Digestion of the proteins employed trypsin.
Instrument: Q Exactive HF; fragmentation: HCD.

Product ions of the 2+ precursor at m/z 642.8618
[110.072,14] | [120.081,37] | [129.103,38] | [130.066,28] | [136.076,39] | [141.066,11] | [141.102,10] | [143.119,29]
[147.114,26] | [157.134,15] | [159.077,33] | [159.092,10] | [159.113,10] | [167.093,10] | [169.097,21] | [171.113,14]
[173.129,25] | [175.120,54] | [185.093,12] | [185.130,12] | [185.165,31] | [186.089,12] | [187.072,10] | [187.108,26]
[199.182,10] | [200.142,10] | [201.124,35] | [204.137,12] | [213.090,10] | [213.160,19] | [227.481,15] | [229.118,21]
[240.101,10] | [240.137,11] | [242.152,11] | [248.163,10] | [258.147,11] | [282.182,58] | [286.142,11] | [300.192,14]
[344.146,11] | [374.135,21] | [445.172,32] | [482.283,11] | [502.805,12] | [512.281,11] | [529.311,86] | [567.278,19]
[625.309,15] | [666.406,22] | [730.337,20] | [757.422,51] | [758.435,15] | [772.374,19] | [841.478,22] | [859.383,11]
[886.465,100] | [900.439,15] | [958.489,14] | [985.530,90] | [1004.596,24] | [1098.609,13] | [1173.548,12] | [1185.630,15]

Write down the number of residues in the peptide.
The peptide has 12 residues.

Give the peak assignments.
175.120	y1 +R
529.311	y5
757.422	y7 +DI
886.465	y8 +E
985.530	y9 +V
1098.609	y10 +I
187.108	b2 +VS
300.192	b3 +I
512.281	y5-NH3
169.097	b2-H2O
282.182	b3-H2O
159.113	a2
258.147	internal GVT
344.146	internal VED

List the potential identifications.
VSIVEDIPGVTR
P(correct): 99%